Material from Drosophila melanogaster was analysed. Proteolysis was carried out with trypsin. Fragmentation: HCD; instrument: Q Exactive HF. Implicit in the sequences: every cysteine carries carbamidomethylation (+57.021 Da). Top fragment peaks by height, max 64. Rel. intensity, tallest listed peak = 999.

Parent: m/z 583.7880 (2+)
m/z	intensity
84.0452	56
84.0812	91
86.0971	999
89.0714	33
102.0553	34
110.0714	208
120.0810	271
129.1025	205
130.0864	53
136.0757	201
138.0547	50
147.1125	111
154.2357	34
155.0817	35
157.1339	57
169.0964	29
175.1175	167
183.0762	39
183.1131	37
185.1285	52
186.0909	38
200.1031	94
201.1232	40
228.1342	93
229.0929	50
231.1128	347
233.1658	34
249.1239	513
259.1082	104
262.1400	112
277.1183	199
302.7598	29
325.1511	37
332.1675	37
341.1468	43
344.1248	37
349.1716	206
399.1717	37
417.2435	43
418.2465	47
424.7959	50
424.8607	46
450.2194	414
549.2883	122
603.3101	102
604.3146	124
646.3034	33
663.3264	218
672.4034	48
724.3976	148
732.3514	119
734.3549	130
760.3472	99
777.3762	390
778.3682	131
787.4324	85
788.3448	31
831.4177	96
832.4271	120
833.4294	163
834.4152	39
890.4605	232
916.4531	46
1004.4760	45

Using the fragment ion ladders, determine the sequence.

From precursor m/z 583.7880 and charge 2+, the neutral mass comes to 1165.561 Da.

With water plus a proton (19.018) as the starting point, the y ladder from the C-terminus reads:
y1 147.1125: +128.0947 = K
y2 262.1400: +115.0275 = D
y3 349.1716: +87.0316 = S
y4 450.2194: +101.0478 = T
y5 549.2883: +99.0689 = V
y6 663.3264: +114.0381 = N
y7 777.3762: +114.0498 = N
y8 890.4605: +113.0843 = L/I
Whole peptide (MH+) minus the last y ion: 276.11 = tentatively E + F, order unknown

Reading, N- to C-terminus: [276.11]LNNVTSDK (unresolved stretches are given as masses). Read L as L or I.

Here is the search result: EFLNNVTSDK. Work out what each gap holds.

276.11 Da is EF, whose residues add up to 276.111.
The peptide's calculated mass is 1165.562 Da.

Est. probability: 99%
Fragment ions: imm(E-18) = 84.0452 | imm(K-17) = 84.0812 | imm(L/I) = 86.0971 | a1 = 102.0553 | imm(F) = 120.0810 | y1-18 = 129.1025 | y1-17 = 130.0864 | y1 = 147.1125 | internal VT-18 = 183.1131 | internal VT = 201.1232 | internal LN = 228.1342 | internal NN = 229.0929 | a2 = 249.1239 | b2-18 = 259.1082 | y2 = 262.1400 | b2 = 277.1183 | y6^2+ = 332.1675 | y3 = 349.1716 | y4 = 450.2194 | y5 = 549.2883 | y6-17 = 646.3034 | y6 = 663.3264 | y7-17 = 760.3472 | y7 = 777.3762 | y8 = 890.4605